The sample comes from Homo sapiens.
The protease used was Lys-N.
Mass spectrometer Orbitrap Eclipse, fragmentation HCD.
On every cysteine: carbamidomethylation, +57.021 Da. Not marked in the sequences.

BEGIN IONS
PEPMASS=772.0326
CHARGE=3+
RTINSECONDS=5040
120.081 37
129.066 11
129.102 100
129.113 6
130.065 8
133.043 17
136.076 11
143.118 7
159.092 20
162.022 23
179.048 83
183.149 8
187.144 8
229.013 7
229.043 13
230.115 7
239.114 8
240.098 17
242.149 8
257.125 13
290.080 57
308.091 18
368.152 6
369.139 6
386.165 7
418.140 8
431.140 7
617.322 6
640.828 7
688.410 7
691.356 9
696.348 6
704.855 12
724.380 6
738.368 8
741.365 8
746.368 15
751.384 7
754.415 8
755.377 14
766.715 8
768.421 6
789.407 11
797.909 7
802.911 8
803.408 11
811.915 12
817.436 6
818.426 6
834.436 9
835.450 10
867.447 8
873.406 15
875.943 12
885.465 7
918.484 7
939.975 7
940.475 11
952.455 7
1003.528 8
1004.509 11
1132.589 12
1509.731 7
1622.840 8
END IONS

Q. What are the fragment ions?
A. 179.048: y1+, 308.091: y2+, 688.410: b6+, 1003.528: b8+, 1132.589: b9+, 704.855: b11++, 1509.731: b12+, 755.377: b12++, 1622.840: b13+, 811.915: b13++, 875.943: b14++, 939.975: b15++, 290.080: y2-H2O+, 418.140: y3-H2O+, 696.348: b11-NH3++, 746.368: b12-H2O++, 802.911: b13-H2O++, 803.408: b13-NH3++, 867.447: b14-NH3++, 242.149: internal LQ, 257.125: internal QQ, 386.165: internal QQE, 120.081: immonium F, 133.043: immonium C(cam), 159.092: immonium W, 940.475: b15++ isotope

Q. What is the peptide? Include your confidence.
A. KVKQGFWEEFETLQQQEC 99%